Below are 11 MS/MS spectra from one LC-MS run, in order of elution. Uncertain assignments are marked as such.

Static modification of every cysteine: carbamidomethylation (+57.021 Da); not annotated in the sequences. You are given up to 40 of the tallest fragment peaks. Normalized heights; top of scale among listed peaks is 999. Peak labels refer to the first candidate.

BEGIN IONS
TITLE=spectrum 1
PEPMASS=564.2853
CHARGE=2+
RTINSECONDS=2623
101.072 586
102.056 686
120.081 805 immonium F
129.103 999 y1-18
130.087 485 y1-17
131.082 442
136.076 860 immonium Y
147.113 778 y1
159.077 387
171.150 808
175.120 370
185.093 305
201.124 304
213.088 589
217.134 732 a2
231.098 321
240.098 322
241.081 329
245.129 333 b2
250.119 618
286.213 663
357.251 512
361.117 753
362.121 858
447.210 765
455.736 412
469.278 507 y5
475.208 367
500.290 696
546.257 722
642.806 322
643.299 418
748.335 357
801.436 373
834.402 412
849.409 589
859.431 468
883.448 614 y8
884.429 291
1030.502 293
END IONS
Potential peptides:
* PFYNHPAGPK [75%]

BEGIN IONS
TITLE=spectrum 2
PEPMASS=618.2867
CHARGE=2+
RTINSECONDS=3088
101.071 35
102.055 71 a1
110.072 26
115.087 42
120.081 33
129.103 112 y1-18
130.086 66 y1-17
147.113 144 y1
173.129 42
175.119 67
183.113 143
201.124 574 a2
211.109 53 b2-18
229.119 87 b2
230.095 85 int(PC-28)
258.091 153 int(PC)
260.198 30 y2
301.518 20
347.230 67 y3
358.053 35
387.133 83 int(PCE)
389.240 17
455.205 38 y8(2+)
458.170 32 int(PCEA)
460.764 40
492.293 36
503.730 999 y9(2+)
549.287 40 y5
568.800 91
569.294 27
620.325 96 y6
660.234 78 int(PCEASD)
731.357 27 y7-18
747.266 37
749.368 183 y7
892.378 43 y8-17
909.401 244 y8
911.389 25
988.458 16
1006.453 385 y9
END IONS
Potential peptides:
* EVPCEASDSIK with an M+1 precursor [99%]
Mods: only the fixed ones | Cleavages seen: 8 of 10 | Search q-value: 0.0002 | Residues whose order the peaks leave open: E1-V2, S7-D8

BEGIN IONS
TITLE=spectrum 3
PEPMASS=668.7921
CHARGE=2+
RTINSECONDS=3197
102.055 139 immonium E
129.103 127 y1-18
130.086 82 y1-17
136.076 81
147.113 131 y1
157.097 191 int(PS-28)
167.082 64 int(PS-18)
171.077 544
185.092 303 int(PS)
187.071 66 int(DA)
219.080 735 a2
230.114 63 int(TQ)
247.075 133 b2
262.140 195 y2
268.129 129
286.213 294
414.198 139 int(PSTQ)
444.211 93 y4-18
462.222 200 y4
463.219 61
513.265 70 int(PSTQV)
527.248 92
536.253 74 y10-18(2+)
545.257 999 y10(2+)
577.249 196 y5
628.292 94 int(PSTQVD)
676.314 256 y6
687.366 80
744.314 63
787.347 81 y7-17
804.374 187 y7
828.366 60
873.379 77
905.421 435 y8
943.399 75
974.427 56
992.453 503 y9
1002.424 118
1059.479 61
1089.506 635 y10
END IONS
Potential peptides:
* DMPSTQVDAEDK with an M+1 precursor [99%]
Mods: none | Cleavages seen: 9 of 11 | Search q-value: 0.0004 | Residues whose order the peaks leave open: D1-M2, A9-E10

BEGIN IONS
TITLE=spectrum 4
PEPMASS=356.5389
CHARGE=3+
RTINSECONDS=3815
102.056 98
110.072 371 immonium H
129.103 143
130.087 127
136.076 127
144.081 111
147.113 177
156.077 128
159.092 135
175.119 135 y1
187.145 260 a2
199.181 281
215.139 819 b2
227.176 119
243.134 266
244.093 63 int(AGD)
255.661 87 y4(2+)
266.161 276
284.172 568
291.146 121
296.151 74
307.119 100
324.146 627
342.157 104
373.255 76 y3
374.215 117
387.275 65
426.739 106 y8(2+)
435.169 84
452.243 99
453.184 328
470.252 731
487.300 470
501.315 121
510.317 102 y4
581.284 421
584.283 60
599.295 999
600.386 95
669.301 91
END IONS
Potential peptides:
* TLAGDVHVVR with an M+1 precursor [55%]

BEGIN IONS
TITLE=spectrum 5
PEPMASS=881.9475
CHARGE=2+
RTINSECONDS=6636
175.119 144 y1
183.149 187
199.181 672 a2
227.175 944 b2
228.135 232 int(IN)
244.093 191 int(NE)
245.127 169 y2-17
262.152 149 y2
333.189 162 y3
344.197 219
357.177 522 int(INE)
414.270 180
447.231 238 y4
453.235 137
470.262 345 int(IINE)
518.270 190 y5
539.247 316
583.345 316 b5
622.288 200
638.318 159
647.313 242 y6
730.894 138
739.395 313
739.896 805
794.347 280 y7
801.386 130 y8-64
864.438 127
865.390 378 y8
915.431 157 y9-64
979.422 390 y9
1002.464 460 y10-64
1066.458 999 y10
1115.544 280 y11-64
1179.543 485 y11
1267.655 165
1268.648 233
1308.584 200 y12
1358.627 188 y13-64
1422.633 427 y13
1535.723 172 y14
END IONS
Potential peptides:
* LIINELSNAM(+15.99)EANASR with an M+1 precursor [99%]
Mods: oxidation on M10 | Cleavages seen: 14 of 15 | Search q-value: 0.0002 | Residues whose order the peaks leave open: none

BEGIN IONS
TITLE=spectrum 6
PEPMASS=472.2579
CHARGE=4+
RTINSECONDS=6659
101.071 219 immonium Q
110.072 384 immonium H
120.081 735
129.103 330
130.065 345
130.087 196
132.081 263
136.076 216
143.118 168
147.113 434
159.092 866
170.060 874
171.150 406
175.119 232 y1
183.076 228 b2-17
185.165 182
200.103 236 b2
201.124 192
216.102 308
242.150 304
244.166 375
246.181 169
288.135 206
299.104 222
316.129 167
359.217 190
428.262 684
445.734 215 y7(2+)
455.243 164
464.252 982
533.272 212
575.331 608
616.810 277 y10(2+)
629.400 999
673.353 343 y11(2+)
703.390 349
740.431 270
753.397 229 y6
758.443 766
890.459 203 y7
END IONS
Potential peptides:
* AQQIVLDNLHLNDHVR with an M+1 precursor [90%]
Mods: none | Cleavages seen: 6 of 15 | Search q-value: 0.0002 | Residues whose order the peaks leave open: A1-Q2, Q3-V5, D7-L9, L11-V15

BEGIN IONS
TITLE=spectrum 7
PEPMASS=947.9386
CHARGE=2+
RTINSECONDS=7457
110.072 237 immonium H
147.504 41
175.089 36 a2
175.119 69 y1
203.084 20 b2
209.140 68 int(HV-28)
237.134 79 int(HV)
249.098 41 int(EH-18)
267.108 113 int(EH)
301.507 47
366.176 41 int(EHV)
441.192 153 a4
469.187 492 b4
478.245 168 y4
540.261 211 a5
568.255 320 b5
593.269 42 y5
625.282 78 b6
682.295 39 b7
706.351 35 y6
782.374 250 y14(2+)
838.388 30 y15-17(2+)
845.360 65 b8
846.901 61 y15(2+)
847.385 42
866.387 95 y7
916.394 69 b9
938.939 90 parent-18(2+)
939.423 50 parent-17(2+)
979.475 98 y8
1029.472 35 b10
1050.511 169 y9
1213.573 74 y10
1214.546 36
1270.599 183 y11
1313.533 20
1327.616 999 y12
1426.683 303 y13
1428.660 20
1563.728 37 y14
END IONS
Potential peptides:
* AMEHVGGYALCLDMTAR [99%]
Mods: only the fixed ones | Cleavages seen: 13 of 16 | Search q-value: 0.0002 | Termini: one end was not made by the enzyme | Residues whose order the peaks leave open: A1-M2, M14-A16

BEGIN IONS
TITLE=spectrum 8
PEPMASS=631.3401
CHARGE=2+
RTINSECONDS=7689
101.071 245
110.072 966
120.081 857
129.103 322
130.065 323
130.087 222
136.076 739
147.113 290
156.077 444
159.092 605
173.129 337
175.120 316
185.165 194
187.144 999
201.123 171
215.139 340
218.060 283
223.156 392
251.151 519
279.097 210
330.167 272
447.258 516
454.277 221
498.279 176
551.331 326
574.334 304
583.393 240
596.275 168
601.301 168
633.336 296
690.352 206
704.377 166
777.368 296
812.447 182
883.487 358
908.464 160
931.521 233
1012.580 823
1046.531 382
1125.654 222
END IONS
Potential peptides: not identified

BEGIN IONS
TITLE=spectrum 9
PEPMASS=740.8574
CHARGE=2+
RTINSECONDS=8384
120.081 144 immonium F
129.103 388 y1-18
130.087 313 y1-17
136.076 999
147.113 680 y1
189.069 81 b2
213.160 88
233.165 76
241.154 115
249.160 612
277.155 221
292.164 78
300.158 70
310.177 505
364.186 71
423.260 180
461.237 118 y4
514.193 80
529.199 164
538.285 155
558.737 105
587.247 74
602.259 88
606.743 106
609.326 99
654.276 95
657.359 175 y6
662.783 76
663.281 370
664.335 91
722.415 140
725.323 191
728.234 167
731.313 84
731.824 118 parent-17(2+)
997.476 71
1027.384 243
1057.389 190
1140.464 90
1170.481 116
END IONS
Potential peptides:
* MGVCFDIPVADQK with an M+1 precursor [55%]

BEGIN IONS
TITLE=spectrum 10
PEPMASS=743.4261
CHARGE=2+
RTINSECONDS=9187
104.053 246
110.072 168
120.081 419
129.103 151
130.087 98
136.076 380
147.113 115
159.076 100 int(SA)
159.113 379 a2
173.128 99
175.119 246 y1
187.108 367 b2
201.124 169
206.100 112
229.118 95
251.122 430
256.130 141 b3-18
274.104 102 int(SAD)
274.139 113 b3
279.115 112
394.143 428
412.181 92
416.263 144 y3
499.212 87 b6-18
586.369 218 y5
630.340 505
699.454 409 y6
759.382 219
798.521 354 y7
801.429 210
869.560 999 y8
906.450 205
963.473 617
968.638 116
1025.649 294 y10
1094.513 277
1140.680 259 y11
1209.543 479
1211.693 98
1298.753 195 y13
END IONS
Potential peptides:
* SVSADGVAVIAVLQR with an M+1 precursor [99%]
Mods: none | Cleavages seen: 10 of 14 | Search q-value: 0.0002 | Residues whose order the peaks leave open: S1-V2, G6-V7, A11-V12, L13-Q14

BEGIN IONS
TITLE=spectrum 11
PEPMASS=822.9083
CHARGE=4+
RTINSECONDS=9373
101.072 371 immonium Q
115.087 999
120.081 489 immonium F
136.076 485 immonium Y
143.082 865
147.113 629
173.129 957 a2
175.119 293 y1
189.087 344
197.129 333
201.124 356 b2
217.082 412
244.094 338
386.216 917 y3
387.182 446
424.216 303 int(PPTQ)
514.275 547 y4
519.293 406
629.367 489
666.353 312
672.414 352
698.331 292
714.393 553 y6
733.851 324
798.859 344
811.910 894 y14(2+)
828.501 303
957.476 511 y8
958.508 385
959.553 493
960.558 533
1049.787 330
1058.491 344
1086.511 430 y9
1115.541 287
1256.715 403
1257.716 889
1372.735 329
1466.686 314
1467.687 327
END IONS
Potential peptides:
* SLPVYPHNPWFQEAPPTQIENETVQPNR [90%]
Mods: none | Cleavages seen: 8 of 27 | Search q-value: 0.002 | Termini: one end was not made by the enzyme | Residues whose order the peaks leave open: S1-L2, P3-A14, P15-I19, N21-E22, T23-V24, P26-N27

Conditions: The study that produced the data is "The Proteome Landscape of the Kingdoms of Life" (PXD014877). Conditions of this sample: organism: Gallus gallus; fraction: high-pH fraction 7. Protease: trypsin. Recorded with HCD fragmentation (instrument: Q Exactive).